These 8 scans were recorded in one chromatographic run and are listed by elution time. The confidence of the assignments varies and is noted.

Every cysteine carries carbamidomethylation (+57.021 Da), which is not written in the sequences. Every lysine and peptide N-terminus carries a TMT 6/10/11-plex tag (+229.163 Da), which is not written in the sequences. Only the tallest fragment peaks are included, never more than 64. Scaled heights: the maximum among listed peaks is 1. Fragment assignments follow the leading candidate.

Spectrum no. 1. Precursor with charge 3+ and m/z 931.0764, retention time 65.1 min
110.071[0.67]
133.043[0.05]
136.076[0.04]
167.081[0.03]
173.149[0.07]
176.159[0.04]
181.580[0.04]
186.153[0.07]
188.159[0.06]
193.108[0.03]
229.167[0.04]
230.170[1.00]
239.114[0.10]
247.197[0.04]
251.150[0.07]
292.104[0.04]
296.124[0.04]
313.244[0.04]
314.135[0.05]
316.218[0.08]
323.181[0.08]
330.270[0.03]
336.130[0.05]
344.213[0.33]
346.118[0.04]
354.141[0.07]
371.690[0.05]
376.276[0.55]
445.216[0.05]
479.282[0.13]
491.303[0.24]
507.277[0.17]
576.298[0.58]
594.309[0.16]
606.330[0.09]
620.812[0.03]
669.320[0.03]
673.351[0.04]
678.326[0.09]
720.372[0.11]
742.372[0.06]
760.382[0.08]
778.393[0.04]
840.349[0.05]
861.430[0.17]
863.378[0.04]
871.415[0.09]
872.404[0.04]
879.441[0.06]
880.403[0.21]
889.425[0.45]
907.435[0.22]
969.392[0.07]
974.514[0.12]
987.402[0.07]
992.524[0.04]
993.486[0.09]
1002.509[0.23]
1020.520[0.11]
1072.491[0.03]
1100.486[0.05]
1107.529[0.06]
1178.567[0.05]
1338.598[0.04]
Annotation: Imm-H = 110.071, Imm-C(cam) = 133.043, Imm-Y = 136.076, whole tag = 230.170, HT internal = 239.114, IH internal = 251.150, PSE-H2O internal = 296.124, PSE internal = 314.135, a1 = 316.218, HTD-H2O internal = 336.130, b1 = 344.213, CAN internal = 346.118, HTD internal = 354.141, y1 = 376.276, a2 = 479.282, y2 = 491.303, b2 = 507.277, b3-H3PO4 = 576.298, y3 = 606.330, b9-H3PO4²⁺ = 620.812, b4-H3PO4 = 673.351, b10-H3PO4²⁺ = 678.326, y4 = 720.372, b5-H3PO4 = 760.382, b5-H2O = 840.349, y5-NH3 = 863.378, y5 = 880.403, b6-H3PO4 = 889.425, b6-H2O = 969.392, b6 = 987.402, y6 = 993.486, b7-H3PO4 = 1002.509, a7 = 1072.491, b7 = 1100.486, y7 = 1107.529, y8 = 1178.567, b9 = 1338.598
Top candidate: NYS(ph)PSEIHTDCANICNDDK, leaning, 80%; NYSPS(ph)EIHTDCANICNDDK, doubtful, 20%
The fragments leave the site open.
Species: Plasmodium falciparum

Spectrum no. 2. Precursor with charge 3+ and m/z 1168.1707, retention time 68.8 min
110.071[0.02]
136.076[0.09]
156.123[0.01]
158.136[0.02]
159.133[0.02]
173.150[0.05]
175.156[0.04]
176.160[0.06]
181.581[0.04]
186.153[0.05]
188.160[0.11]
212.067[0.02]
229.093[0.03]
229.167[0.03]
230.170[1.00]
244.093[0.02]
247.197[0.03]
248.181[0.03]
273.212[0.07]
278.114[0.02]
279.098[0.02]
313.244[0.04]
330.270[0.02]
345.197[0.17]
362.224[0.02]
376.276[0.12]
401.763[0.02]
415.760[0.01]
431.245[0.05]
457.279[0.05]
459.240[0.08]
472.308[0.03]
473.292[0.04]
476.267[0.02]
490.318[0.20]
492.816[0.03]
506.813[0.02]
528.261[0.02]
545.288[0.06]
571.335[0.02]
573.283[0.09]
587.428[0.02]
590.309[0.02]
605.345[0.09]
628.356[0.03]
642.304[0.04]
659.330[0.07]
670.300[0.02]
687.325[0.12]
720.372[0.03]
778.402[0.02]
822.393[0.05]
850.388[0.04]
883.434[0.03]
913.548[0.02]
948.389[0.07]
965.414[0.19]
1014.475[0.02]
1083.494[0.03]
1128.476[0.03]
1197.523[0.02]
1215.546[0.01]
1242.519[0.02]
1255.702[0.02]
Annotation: Imm-Y = 136.076, NN internal = 229.093, whole tag = 230.170, NE internal = 244.093, NY internal = 278.114, YD internal = 279.098, b1 = 345.197, y1 = 376.276, a2 = 431.245, b2 = 459.240, y2-H2O = 472.308, y2-NH3 = 473.292, y2 = 490.318, a3 = 545.288, b3 = 573.283, y3 = 605.345, a4 = 659.330, b4-NH3 = 670.300, b4 = 687.325, y4 = 720.372, y9-NH3²⁺ = 778.402, a5 = 822.393, b5 = 850.388, y5 = 883.434, b6-NH3 = 948.389, b6 = 965.414, y6 = 1014.475, y7-H2O = 1083.494, b7 = 1128.476, y8 = 1215.546, b8 = 1242.519
Top candidate: DNNNYDYNENS(ph)YDKNSMYDDNK, doubtful, 35%; DNNNYDYNENSY(ph)DKNSMYDDNK, doubtful, 35%; DNNNYDYNENSYDKNS(ph)MYDDNK, doubtful, 30%
The fragments leave the site open.
Species: Plasmodium falciparum

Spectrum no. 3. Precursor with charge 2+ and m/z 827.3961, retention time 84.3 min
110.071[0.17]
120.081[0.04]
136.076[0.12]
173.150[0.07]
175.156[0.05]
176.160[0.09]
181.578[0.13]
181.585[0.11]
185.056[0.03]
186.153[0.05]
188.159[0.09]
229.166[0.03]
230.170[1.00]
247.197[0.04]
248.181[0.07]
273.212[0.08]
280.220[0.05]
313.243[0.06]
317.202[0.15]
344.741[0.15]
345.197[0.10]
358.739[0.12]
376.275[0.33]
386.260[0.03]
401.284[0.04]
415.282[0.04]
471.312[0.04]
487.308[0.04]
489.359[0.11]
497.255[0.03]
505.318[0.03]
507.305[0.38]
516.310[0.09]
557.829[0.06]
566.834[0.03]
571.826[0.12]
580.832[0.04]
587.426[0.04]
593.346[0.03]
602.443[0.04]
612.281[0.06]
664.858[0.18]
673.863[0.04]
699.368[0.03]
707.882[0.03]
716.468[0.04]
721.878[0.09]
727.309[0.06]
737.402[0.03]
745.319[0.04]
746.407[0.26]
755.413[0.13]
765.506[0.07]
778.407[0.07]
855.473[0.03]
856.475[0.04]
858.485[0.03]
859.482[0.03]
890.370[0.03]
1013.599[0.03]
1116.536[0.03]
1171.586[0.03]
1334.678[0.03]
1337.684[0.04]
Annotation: Imm-Y = 136.076, whole tag = 230.170, a1 = 317.202, b1 = 345.197, y1 = 376.275, y2 = 489.359, y3 = 602.443, y4 = 765.506, p-H3PO4²⁺ = 778.407
Top candidate: DM(ox)S(ph)DDYIIK, fairly confident, 95%
PTMs: oxidation on M2 and phosphorylation on S3; Theoretical neutral mass: 1652.7774 Da; Matched intensity: 35%; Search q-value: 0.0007; Species: Plasmodium falciparum

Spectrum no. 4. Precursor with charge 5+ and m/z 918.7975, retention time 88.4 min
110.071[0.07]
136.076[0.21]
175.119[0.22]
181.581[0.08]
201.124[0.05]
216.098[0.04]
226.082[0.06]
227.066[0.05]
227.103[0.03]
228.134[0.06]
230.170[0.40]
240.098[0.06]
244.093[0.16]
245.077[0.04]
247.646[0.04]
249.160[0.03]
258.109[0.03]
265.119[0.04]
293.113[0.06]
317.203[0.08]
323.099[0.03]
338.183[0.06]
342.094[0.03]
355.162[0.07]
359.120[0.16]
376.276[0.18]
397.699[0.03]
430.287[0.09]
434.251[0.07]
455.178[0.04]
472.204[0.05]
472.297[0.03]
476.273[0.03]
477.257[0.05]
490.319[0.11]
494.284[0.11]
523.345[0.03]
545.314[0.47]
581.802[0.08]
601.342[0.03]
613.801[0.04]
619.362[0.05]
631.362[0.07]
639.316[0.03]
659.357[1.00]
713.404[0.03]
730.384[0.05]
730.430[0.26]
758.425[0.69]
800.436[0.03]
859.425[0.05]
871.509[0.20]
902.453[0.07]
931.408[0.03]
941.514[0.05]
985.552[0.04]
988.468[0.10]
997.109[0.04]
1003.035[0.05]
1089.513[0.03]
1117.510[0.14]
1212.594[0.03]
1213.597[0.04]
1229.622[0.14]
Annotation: Imm-H = 110.071, Imm-Y = 136.076, y1 = 175.119, NE-CO internal = 216.098, NE-H2O internal = 226.082, ED-H2O internal = 227.066, IN internal = 228.134, whole tag = 230.170, EQ-H2O internal = 240.098, NE internal = 244.093, ED internal = 245.077, y3²⁺ = 247.646, EQ internal = 258.109, YE-CO internal = 265.119, YE internal = 293.113, b1 = 317.203, NED internal = 359.120, b2 = 430.287, INED internal = 472.204, y3-H2O = 476.273, y3-NH3 = 477.257, y3 = 494.284, b3 = 545.314, y9-CH4SO²⁺ = 581.802, y9²⁺ = 613.801, a4 = 631.362, b4 = 659.357, a5 = 730.430, b5 = 758.425, b6 = 871.509, b7 = 985.552, b9-NH3 = 1212.594, b9-NH3 M+1 = 1213.597, b9 = 1229.622
Top candidate: SLDNVINEDIYEQQNS(ph)HETET(ph)ERDDLQTM(ox)QDYRR, doubtful, 15%; SLDNVINEDIYEQQNS(ph)HET(ph)ETERDDLQTM(ox)QDYRR, doubtful, 15%; SLDNVINEDIY(ph)EQQNS(ph)HETETERDDLQTM(ox)QDYRR, doubtful, 15%; SLDNVINEDIY(ph)EQQNSHET(ph)ETERDDLQTM(ox)QDYRR, doubtful, 10%; something unlisted, tentative, 45%
The fragments leave the site open.

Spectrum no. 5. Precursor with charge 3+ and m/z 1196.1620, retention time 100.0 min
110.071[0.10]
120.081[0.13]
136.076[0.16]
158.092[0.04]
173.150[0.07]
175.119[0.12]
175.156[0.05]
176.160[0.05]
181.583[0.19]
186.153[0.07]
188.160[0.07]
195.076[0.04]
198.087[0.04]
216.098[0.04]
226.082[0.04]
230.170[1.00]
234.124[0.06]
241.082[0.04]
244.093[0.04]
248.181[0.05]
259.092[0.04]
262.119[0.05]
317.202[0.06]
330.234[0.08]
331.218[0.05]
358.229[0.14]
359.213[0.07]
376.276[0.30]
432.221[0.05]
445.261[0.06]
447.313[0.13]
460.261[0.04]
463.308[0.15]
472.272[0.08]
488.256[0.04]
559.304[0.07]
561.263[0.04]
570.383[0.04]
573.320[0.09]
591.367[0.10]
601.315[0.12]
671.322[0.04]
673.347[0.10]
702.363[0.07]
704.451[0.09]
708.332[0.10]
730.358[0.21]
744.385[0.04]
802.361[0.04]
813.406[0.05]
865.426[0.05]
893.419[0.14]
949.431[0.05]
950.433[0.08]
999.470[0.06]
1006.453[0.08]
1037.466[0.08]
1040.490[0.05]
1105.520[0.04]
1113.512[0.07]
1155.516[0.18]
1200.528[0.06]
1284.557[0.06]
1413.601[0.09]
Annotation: Imm-F = 120.081, Imm-Y = 136.076, y1-NH3 = 158.092, y1 = 175.119, SGA-H2O internal = 198.087, SGA internal = 216.098, whole tag = 230.170, b1 = 317.202, y3 = 432.221, b2 = 445.261, b3 = 559.304, y4 = 561.263, b4 = 673.347, y5 = 708.332, b5 = 744.385, b6-H3PO4 = 813.406, y7 = 893.419, y8 = 950.433, b8-H3PO4 = 999.470, y9 = 1037.466, b9-H3PO4 = 1113.512, y10 = 1200.528
Top candidate: SQNNAS(ph)GENFSQM(ox)NFYNQYSGANFEQER, fairly confident, 95%
PTMs: phosphorylation on S6 and oxidation on M13; Theoretical neutral mass: 3585.4732 Da; Matched intensity: 43%; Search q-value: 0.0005; Species: Plasmodium falciparum
Likely also present: QNEEYFDEEYIIQSK, charge 2, m/z 1197.10; its peaks: y1 = 376.276, y2 = 463.308, b2 = 472.272, y3 = 591.367, b3 = 601.315, y4 = 704.451, b4 = 730.358, b6 = 1040.490, b7 = 1155.516, b8 = 1284.557, b9 = 1413.601

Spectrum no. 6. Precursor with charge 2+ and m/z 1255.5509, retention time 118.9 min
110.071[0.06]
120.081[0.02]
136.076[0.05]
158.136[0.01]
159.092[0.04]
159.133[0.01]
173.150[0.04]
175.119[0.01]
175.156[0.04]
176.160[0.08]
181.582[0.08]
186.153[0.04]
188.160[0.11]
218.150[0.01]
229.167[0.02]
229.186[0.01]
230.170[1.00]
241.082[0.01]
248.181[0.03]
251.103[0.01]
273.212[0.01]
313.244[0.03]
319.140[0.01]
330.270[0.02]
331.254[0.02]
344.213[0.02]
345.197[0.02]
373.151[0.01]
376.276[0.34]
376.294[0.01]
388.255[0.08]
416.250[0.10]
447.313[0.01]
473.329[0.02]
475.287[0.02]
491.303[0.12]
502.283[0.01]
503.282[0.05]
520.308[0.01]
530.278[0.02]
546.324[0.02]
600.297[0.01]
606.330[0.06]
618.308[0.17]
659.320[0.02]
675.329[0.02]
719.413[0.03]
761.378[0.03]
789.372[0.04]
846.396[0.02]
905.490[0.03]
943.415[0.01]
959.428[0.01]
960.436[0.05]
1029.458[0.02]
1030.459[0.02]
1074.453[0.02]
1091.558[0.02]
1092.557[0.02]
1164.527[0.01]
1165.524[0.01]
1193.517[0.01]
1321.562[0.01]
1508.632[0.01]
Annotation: Imm-Y = 136.076, Imm-W = 159.092, whole tag = 230.170, GEW internal = 373.151, y1 = 376.276, a1 = 388.255, b1 = 416.250, a2 = 475.287, y2 = 491.303, b2 = 503.282, b3-H2O = 600.297, y3 = 606.330, b3 = 618.308, b4 = 675.329, y4 = 719.413, a5 = 761.378, b5 = 789.372, b6 = 846.396, y5 = 905.490, b7-NH3 = 943.415, b7 = 960.436, b8-H3PO4 = 1029.458, b8-H3PO4 M+1 = 1030.459, y7 = 1091.558, y7 M+1 = 1092.557, b10-H3PO4 = 1321.562
Top candidate: WSDGNGNS(ph)YEGEWLDDK, fairly confident, 85%; WSDGNGNSY(ph)EGEWLDDK, doubtful, 10%
The fragments leave the site open.
PTMs: phosphorylation on S8; Theoretical neutral mass: 2509.0841 Da; Matched intensity: 72%; Species: Plasmodium falciparum

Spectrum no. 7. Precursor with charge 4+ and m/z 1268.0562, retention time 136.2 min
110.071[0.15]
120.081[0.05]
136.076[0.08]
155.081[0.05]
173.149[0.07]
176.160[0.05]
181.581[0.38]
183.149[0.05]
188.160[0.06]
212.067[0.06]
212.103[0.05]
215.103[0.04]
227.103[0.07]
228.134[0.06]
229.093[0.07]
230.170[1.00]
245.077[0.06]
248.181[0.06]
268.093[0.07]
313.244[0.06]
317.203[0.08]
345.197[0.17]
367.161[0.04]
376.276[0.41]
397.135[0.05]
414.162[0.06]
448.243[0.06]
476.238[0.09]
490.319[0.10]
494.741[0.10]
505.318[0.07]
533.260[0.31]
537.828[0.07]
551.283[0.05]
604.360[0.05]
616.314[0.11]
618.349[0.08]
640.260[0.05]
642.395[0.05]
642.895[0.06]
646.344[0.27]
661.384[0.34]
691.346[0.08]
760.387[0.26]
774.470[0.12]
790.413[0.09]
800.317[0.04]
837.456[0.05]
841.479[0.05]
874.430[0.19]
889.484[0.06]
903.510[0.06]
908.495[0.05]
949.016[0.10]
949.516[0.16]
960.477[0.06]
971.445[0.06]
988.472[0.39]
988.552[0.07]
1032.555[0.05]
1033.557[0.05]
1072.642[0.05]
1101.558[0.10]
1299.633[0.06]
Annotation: no ion series assigned
Top candidate: unassigned

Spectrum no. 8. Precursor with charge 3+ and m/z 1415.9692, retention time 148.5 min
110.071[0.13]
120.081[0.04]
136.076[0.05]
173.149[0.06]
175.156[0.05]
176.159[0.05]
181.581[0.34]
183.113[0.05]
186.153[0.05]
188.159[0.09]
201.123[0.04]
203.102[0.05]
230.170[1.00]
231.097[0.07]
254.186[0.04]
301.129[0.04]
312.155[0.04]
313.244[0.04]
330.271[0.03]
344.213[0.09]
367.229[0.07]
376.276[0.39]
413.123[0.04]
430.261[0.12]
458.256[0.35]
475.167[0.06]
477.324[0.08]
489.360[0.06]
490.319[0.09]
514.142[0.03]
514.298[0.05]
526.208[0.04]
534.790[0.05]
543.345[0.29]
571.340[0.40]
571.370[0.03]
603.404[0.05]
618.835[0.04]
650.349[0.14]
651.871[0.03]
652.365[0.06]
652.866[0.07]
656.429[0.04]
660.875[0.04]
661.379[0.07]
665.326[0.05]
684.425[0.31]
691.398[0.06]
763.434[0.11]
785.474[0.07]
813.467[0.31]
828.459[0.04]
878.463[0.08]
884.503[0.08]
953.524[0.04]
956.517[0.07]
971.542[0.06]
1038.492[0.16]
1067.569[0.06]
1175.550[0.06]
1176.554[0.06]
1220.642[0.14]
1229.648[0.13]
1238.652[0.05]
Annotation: Imm-H = 110.071, Imm-F = 120.081, Imm-Y = 136.076, TE-CO internal = 203.102, whole tag = 230.170, TE internal = 231.097, YH internal = 301.129, b2 = 344.213, y1 = 376.276, HCD internal = 413.123, a3 = 430.261, b3 = 458.256, TEED internal = 475.167, y2 = 490.319, HCDI internal = 526.208, a4 = 543.345, b4 = 571.340, y3 = 650.349, a5 = 656.429, b5 = 684.425, y4 = 763.434, a6 = 785.474, b6 = 813.467, y5 = 878.463, b7 = 884.503, b8-H2O = 953.524, b8 = 971.542, y6 = 1038.492, b9-H2O = 1067.569, y7 = 1175.550, y7 M+1 = 1176.554
Top candidate: GGNIIEASNVS(ph)LEAITEEDIFDS(ph)NYHCDICNK, doubtful, 25%; GGNIIEASNVS(ph)LEAIT(ph)EEDIFDSNYHCDICNK, doubtful, 10%; GGNIIEASNVS(ph)LEAITEEDIFDSNY(ph)HCDICNK, doubtful, 10%; GGNIIEAS(ph)NVSLEAITEEDIFDS(ph)NYHCDICNK, doubtful, 10%; something unlisted, tentative, 45%
The fragments leave the site open.

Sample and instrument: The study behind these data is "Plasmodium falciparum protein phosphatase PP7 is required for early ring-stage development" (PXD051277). The sample analysed here came from Plasmodium falciparum 3D7. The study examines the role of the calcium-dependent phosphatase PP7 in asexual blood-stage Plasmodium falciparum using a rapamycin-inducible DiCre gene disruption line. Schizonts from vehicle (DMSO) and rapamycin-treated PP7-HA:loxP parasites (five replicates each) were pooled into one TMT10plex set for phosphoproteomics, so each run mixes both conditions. Protease used: trypsin. The fragmentation method was HCD, and the measurements were made on Orbitrap Eclipse.